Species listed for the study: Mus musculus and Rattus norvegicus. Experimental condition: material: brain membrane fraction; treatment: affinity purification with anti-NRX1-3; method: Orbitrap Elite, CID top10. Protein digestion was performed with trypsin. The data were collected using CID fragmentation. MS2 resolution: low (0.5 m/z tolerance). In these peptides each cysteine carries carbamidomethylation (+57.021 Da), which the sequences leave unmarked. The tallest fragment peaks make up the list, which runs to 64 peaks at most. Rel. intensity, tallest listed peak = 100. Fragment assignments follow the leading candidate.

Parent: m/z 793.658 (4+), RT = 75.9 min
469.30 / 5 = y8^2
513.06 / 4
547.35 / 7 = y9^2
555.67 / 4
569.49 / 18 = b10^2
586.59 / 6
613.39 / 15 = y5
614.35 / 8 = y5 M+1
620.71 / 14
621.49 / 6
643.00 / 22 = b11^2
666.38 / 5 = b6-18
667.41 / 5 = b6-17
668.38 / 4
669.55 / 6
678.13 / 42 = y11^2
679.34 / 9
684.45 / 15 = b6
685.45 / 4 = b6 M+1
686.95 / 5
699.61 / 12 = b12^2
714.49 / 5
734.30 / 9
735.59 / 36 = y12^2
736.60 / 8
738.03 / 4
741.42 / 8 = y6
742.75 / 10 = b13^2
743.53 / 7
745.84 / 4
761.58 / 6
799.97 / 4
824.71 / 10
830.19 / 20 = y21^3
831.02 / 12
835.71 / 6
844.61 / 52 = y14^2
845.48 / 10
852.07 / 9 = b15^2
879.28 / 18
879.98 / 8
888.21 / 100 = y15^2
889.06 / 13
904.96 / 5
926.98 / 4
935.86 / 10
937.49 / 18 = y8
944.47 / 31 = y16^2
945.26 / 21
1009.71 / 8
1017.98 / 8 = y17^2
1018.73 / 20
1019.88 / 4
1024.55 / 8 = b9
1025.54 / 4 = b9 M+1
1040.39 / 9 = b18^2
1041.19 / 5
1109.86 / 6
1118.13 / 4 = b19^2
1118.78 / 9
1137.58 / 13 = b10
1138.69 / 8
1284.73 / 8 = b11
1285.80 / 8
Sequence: LLSQNQPS[Formyl]QIFLSMSDNFRPVQPLNNR
Chance of being right: 0.85
Modifications: formylation on S8 | Calculated mass: 3170.5931 Da | Cleavages seen: 12 of 26 | Order not shown by the fragments: L1-Q6, P7-Q9, M14-S15, N17-F18, P20-V21, P23-R27